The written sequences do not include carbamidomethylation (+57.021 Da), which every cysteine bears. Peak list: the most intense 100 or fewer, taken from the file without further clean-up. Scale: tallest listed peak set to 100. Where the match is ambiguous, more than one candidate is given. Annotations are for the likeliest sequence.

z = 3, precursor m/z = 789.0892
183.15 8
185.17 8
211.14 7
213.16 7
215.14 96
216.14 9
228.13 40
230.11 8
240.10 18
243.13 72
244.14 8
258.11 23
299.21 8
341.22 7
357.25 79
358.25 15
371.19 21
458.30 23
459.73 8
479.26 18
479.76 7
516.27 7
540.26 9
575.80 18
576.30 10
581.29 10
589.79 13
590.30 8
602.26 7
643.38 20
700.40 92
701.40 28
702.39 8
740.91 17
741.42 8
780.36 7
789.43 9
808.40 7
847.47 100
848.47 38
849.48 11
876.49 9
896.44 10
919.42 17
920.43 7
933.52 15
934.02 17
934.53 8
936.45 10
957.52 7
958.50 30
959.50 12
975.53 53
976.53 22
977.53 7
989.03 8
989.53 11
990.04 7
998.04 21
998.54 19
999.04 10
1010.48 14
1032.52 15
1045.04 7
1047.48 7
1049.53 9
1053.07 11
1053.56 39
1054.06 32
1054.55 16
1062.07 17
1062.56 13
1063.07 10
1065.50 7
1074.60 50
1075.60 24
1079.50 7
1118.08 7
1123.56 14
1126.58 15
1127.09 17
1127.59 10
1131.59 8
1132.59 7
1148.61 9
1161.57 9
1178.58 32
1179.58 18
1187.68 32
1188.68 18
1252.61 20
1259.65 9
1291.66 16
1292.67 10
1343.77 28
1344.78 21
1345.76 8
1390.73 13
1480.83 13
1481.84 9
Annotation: y3 (357.25), y4 (458.30), y6 (643.38), y7 (700.40), y8 (847.47), y9 (975.53), y10 (1074.60), y11 (1187.68), y13 (1343.77), y14 (1480.83), y14(2+) (740.91), y17(2+) (876.49), y18(2+) (933.52), y19(2+) (998.04), y20(2+) (1062.07), y21(2+) (1126.58), b2 (243.13), b3 (371.19), b10 (1079.50), b10(2+) (540.26), b11 (1178.58), b11(2+) (589.79), b12 (1291.66), b13 (1390.73), y9-H2O (957.52), y9-NH3 (958.50), y9-H2O(2+) (479.26), y19-H2O(2+) (989.03), y19-NH3(2+) (989.53), y20-H2O(2+) (1053.07), y20-NH3(2+) (1053.56), y21-NH3(2+) (1118.08), b11-NH3 (1161.57), b11-NH3(2+) (581.29), a2 (215.14), PL-CO internal (183.15), VI-CO internal (185.17), PL internal (211.14), VI internal (213.16), VQ internal (228.13), QT internal (230.11), EQ-H2O internal (240.10), EQ internal (258.11), IVQ internal (341.22), a2+i (216.14), b2+i (244.14), y3+i (358.25), y9-H2O(2+)+i (479.76), b11(2+)+i (590.30), y7+i (701.40), y14(2+)+i (741.42), y8+i (848.47), y8+2i (849.48), y18(2+)+i (934.02), y18(2+)+2i (934.53), y9-NH3+i (959.50), y9+i (976.53), y9+2i (977.53), y19(2+)+i (998.54), y19(2+)+2i (999.04), y20-NH3(2+)+i (1054.06), y20-NH3(2+)+2i (1054.55), y20(2+)+i (1062.56), y20(2+)+2i (1063.07), y10+i (1075.60), y21(2+)+i (1127.09), y21(2+)+2i (1127.59), b11+i (1179.58), y11+i (1188.68), b12+i (1292.67), y13+i (1344.78), y14+i (1481.84)
Sequences that fit:
1) IEQENGTLHGVIVQFGGQTPLK | secure, 99%
Calculated mass: 2364.2438 Da; Precursor mass error: +0.8 ppm; Explained intensity: 85%; Bond coverage: 16 of 21; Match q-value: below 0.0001; Source protein: Carbamoyl phosphate synthase large chain (carB, A1B380); Protein positions: 647-668; Species: Paracoccus denitrificans

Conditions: The sample was obtained from Paracoccus denitrificans PD1222. Sample details: strain: PD1222; material: cells; time: mid-exponential phase; extract: SDS lysate, tryptic peptides (SP3). The enzyme used for digestion was trypsin. Analysis was carried out on Q Exactive.